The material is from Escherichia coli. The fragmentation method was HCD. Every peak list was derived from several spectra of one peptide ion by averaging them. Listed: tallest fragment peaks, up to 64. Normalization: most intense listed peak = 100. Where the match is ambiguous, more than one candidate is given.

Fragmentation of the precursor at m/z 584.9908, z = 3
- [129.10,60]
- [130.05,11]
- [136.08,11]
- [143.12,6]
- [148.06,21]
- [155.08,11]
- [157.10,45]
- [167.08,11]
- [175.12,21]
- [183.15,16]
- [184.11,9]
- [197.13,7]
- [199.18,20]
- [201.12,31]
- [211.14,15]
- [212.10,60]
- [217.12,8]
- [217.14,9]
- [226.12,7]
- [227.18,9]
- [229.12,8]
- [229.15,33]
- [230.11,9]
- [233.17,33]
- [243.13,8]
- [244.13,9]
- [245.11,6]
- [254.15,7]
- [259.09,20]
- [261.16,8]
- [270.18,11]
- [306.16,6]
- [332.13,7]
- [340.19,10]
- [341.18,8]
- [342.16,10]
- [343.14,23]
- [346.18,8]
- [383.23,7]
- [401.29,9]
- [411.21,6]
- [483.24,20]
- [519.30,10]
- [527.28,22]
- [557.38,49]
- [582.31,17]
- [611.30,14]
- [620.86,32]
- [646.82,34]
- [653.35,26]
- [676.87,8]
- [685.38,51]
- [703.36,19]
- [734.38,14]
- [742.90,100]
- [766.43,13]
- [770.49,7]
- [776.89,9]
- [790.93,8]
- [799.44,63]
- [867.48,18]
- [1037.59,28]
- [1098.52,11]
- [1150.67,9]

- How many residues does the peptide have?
  Number of residues: 16.

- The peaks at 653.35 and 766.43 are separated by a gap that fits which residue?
  It works out to 113.08, which fits leucine or isoleucine (L/I) (residue mass 113.08).

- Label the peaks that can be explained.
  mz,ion
175.12,y1 +R
346.18,y3 +NG
483.24,y4 +H
582.31,y5 +V
653.35,y6 +A
766.43,y7 +I
867.48,y8 +T
1037.59,y10 +GL
519.30,y10^2
1150.67,y11 +I
261.16,b2 +IF
233.17,a2

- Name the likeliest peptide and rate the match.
  IFPNMIGLTIAVHNGR (prob. 99%)